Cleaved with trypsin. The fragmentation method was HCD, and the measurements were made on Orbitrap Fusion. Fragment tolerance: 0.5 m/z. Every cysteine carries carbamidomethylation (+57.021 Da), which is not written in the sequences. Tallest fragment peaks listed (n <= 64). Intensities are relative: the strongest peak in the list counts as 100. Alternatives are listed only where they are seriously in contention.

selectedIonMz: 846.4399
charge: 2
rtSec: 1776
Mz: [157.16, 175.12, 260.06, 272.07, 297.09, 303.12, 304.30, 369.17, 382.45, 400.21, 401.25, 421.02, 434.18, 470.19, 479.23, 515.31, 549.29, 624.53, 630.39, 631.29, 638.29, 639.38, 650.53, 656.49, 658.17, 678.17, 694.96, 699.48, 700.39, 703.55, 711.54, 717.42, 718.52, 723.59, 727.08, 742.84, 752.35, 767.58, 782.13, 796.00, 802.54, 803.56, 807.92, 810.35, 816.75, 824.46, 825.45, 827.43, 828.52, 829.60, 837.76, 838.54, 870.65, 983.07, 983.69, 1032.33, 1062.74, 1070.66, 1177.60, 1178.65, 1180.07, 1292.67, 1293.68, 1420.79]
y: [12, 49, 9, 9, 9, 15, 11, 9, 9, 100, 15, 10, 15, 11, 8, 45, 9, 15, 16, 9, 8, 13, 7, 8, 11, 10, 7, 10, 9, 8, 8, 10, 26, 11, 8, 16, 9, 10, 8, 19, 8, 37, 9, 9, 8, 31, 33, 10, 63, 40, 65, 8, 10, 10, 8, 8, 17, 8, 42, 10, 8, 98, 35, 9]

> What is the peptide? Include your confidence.
TGTVFVSVRDDDKPR (high)

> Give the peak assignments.
y1-H2O = 157.16; y1 = 175.12; b3 = 260.06; y2 = 272.07; y3 = 400.21; y3 13C = 401.25; y4 = 515.31; y5 = 630.39; y13++ = 767.58; y14++ = 796.00; parent-H2O++ = 837.76; y8-NH3 = 983.69; y9-NH3 = 1070.66; b11 = 1177.60; b11 13C = 1178.65; b12 = 1292.67; b12 13C = 1293.68; b13 = 1420.79